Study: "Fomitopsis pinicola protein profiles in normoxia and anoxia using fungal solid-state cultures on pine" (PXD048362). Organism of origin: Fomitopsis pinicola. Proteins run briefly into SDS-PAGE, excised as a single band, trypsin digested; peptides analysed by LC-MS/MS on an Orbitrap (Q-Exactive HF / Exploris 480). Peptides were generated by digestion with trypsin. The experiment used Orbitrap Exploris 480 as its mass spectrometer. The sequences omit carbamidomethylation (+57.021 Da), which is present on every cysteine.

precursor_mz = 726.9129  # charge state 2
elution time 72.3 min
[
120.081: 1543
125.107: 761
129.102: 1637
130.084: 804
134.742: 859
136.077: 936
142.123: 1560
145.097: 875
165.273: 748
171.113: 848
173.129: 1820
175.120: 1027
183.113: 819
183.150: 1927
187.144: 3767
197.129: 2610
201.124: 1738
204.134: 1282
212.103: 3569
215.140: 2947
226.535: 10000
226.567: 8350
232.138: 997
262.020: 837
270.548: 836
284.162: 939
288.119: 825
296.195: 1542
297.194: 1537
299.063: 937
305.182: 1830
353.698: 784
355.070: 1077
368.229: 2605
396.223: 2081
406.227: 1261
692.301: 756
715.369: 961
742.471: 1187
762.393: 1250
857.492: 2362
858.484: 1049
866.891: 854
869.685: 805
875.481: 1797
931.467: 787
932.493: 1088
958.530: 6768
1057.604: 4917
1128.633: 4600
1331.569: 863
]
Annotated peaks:
m/z 175.120: y1 +R
m/z 232.138: y2 +G
m/z 742.471: y7
m/z 857.492: y8 +D
m/z 958.530: y9 +T
m/z 1057.604: y10 +V
m/z 1128.633: y11 +A
m/z 212.103: b3 +GGP
m/z 396.223: b5 +LA
m/z 368.229: a5
m/z 288.119: TDA internal
Peptide: GGPLAVTDANLVLGR (confidence 0.99)
Calculated monoisotopic mass: 1451.8096 Da
Mass error: +1.1 ppm
Matched intensity: 31%
Bond coverage: 8 of 14
Measured neutral mass: 1451.811 Da